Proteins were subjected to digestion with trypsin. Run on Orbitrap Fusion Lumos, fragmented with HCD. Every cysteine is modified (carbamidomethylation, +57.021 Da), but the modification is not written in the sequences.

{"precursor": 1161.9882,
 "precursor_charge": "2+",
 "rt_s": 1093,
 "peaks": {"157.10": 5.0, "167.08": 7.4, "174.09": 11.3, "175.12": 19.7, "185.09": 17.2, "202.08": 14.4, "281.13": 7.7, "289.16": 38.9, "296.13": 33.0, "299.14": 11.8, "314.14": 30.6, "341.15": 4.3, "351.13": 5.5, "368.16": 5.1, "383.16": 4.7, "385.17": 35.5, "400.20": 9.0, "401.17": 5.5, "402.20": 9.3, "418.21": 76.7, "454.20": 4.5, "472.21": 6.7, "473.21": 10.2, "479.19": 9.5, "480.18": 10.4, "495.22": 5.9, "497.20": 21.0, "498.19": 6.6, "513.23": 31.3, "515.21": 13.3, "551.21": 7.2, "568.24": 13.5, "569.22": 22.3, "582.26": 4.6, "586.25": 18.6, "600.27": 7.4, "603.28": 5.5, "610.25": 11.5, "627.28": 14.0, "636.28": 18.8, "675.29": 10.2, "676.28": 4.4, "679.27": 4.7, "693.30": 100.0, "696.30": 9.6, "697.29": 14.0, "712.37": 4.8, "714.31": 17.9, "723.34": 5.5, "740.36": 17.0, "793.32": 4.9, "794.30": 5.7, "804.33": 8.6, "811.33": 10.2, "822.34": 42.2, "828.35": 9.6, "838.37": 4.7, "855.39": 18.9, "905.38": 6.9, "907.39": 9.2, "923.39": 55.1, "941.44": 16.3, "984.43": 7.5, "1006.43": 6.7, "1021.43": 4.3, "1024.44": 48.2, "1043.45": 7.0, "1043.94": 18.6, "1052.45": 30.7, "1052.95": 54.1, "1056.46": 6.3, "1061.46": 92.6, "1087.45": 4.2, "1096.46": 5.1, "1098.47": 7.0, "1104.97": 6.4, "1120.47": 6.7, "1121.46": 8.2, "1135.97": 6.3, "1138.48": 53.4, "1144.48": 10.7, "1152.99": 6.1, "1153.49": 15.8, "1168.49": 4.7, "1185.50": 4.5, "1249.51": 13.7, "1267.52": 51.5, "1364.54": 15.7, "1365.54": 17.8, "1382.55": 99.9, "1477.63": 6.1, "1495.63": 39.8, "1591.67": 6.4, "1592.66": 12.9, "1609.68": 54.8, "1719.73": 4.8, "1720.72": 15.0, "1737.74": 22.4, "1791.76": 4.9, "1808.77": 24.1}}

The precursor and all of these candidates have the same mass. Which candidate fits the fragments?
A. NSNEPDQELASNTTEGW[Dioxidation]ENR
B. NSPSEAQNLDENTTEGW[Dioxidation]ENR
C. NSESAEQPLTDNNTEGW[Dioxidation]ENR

B fits best. b and y ions with a match: 14 for A, 26 for B and 10 for C.

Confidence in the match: 90%
Peak annotations: 157.10 -> internal SP-CO, 167.08 -> internal SP-H2O, 174.09 -> a2, 175.12 -> y1, 185.09 -> internal SP, 202.08 -> b2, 281.13 -> b3-H2O, 289.16 -> y2, 296.13 -> internal PSE-H2O, 299.14 -> b3, 314.14 -> internal PSE, 368.16 -> b4-H2O, 385.17 -> internal PSEA, 400.20 -> y3-H2O, 418.21 -> y3, 472.21 -> internal NLDE, 497.20 -> b5-H2O, 498.19 -> b5-NH3, 513.23 -> internal PSEAQ, 515.21 -> b5, 568.24 -> b6-H2O, 569.22 -> b6-NH3, 586.25 -> b6, 627.28 -> internal PSEAQN, 636.28 -> y4, 675.29 -> y5-H2O, 693.30 -> y5, 696.30 -> b7-H2O, 697.29 -> b7-NH3, 714.31 -> b7, 804.33 -> y6-H2O, 811.33 -> b8-NH3, 822.34 -> y6, 828.35 -> b8, 905.38 -> y7-H2O, 923.39 -> y7, 941.44 -> b9, 1006.43 -> y8-H2O, 1024.44 -> y8, 1052.45 -> y18-H2O 2+, 1052.95 -> y18-NH3 2+, 1056.46 -> b10, 1061.46 -> y18 2+, 1096.46 -> y19-NH3 2+, 1104.97 -> y19 2+, 1120.47 -> y9-H2O, 1121.46 -> y9-NH3, 1138.48 -> y9, 1152.99 -> prec-H2O 2+, 1153.49 -> prec-NH3 2+, 1168.49 -> b11-NH3, 1185.50 -> b11, 1249.51 -> y10-H2O, 1267.52 -> y10, 1364.54 -> y11-H2O, 1365.54 -> y11-H2O M+1, 1382.55 -> y11, 1477.63 -> y12-H2O, 1495.63 -> y12, 1591.67 -> y13-H2O, 1592.66 -> y13-NH3, 1609.68 -> y13, 1719.73 -> y14-H2O, 1720.72 -> y14-NH3, 1737.74 -> y14, 1791.76 -> y15-NH3, 1808.77 -> y15